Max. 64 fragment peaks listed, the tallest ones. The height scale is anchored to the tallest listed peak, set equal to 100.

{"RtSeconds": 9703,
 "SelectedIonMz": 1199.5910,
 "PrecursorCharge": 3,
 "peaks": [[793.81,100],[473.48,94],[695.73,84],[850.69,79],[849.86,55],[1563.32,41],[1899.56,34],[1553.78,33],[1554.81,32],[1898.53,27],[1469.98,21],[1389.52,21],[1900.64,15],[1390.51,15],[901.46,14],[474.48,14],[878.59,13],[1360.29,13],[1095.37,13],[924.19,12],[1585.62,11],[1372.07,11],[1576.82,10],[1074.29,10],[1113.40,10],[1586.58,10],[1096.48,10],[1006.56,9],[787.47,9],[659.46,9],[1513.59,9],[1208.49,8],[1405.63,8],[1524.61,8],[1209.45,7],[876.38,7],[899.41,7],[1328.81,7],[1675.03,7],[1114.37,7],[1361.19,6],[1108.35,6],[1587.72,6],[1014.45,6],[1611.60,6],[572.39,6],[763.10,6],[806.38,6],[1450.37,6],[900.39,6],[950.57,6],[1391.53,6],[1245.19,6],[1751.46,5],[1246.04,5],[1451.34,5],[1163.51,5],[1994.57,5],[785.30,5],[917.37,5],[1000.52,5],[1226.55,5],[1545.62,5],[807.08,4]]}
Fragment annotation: 473.48 is y2, 474.48 is y2 iso1, 572.39 is y3, 659.46 is y4, 695.73 is y10^2+, 787.47 is y5, 793.81 is y12^2+, 849.86 is y13^2+, 876.38 is b17^2+, 901.46 is y6, 1000.52 is y7, 1006.56 is b19^2+, 1074.29 is y17^2+, 1095.37 is b21-H2O^2+, 1108.35 is b11, 1163.51 is y8, 1208.49 is b23-H2O^2+, 1245.19 is y20^2+, 1360.29 is y22^2+, 1389.52 is y10, 1390.51 is y10 iso1, 1405.63 is b26^2+, 1450.37 is b14, 1451.34 is b14 iso1, 1469.98 is b27^2+, 1513.59 is b28^2+, 1524.61 is y26^2+, 1553.78 is b29-H2O^2+, 1585.62 is y12, 1586.58 is y12 iso1, 1751.46 is b17, 1898.53 is b18, 1899.56 is b18 iso1
Call: YSSDPTGAVTEDNIDDAFLPVPEYVNQSVPK(+229.16), 99%
PTMs: a TMT 6/10/11-plex tag on K31; Formula: C157[13C]4H243N36[15N]O56; Monoisotopic mass: 3595.7409 Da; Mass error: +2.9 ppm; Intensity explained: 66%; Backbone bonds with an ion: 15 of 30; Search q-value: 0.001; Source protein: Epidermal growth factor receptor (Egfr, Q01279); Location: 1069-1099; Taxon: Mus musculus; Precursor neutral mass: 3595.751 Da

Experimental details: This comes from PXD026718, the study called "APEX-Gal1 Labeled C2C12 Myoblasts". Taxon: Mus musculus. Sample details: strain: C2C12; material: myoblast cells; treatment: APEX-galectin-1 proximity labeling; extract: streptavidin enrichment of biotinylated proteins. Proteins were proteolysed with trypsin. Recorded with CID fragmentation (instrument: Orbitrap Fusion). Fragment tolerance: 0.5 m/z.